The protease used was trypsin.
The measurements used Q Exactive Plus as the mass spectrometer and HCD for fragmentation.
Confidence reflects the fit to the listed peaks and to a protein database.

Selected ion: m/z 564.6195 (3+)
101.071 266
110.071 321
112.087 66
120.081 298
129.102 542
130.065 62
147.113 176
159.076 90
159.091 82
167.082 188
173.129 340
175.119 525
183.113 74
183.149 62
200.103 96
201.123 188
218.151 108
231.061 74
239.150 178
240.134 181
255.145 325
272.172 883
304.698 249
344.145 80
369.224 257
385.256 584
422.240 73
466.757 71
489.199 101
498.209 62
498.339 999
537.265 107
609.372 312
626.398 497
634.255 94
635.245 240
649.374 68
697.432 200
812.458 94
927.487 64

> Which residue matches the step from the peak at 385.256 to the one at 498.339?
Subtraction gives 113.083, which matches the residue mass of leucine or isoleucine (L/I) (113.084).

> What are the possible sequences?
QKT[Phospho]VDIDDAQILPR, 99%

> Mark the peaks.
{"101.071": "a1", "112.087": "imm R-17", "120.081": "b2-18^2", "175.119": "y1", "200.103": "int AQ", "231.061": "int DD", "239.150": "b2-18", "240.134": "b2-17", "255.145": "y2-17", "272.172": "y2", "344.145": "int DID", "385.256": "y3", "489.199": "b8-18^2", "498.209": "b8^2", "498.339": "y4", "609.372": "y5-17", "626.398": "y5", "634.255": "b5-18", "635.245": "b5-17", "697.432": "y6", "812.458": "y7", "927.487": "y8"}